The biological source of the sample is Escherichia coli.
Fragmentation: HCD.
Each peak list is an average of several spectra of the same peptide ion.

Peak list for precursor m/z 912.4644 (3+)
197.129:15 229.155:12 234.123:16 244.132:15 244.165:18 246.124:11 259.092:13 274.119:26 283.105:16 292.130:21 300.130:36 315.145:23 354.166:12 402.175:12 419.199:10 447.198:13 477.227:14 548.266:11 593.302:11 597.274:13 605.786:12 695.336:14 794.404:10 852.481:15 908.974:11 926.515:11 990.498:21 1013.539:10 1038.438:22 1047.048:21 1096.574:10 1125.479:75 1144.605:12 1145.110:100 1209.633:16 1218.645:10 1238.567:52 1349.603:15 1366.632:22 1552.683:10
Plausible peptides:
- GQNFPVLYNQLPDRN[+0.9840]AIVFATNDK: 45%
- GQNFPVLYN[+0.9840]QLPDRNAIVFATNDK: 45%
Localization is not certain.
Protein match: Cyclic di-GMP-binding protein (bcsB, P37652)
Assigned peaks, assuming the first: [(1145.11, "y20++"), (300.13, "b3"), (990.50, "y17++"), (1047.05, "y18++"), (283.11, "b3-NH3"), (1209.63, "y21-H2O++"), (197.13, "PV internal"), (244.13, "y2-H2O"), (477.23, "y4"), (695.34, "y6"), (447.20, "b4"), (548.27, "y5"), (908.97, "y16++"), (1218.65, "y21++"), (419.20, "a4"), (1096.57, "y19++"), (794.40, "y7")]